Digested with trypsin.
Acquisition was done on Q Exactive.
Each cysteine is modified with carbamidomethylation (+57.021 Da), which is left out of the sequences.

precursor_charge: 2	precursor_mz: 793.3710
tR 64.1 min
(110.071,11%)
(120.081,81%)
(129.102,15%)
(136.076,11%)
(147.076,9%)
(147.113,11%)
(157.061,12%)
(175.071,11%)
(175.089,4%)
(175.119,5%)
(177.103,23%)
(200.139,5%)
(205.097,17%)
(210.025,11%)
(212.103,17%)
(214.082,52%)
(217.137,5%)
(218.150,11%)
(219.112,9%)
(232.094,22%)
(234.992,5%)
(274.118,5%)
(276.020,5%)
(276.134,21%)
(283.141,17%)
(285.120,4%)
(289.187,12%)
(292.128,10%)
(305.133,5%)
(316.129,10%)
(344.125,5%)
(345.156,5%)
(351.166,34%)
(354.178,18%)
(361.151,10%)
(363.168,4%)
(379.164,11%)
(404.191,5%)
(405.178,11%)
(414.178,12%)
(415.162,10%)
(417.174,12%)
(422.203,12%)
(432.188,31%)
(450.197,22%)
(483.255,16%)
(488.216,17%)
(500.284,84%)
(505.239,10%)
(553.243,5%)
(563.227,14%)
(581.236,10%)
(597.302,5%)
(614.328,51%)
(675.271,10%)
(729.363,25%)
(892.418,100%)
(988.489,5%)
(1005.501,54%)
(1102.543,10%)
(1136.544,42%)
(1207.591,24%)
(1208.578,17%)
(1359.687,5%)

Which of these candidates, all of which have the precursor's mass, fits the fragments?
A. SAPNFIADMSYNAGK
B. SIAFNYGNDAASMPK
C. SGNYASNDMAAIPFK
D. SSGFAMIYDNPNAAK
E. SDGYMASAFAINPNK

The answer is D, SSGFAMIYDNPNAAK. b and y ions that find a matching peak: 1 for A, 1 for B, 1 for C, 15 for D and 1 for E.

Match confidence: 99%
Interpreted peaks:
892.418,y8
500.284,y5
120.081,F immonium
1005.501,y9
214.082,b3-H2O
614.328,y6
1136.544,y10
351.166,a4
432.188,b5-H2O
729.363,y7
1207.591,y11
177.103,GF-CO internal
450.197,b5
232.094,b3
276.134,GFA internal
354.178,PNAA internal
283.141,PNA internal
205.097,GF internal
212.103,NP internal
483.255,y5-NH3
129.102,y1-H2O
563.227,b6-H2O
157.061,b2-H2O
422.203,a5
289.187,y3
175.071,b2
136.076,Y immonium
379.164,b4
218.150,y2
147.113,y1
292.128,SGF internal
361.151,b4-H2O
581.236,b6
147.076,a2
219.112,FA internal
988.489,y9-NH3
553.243,a6
597.302,y6-NH3
200.139,y2-H2O
274.118,SGF-H2O internal
363.168,SGFA internal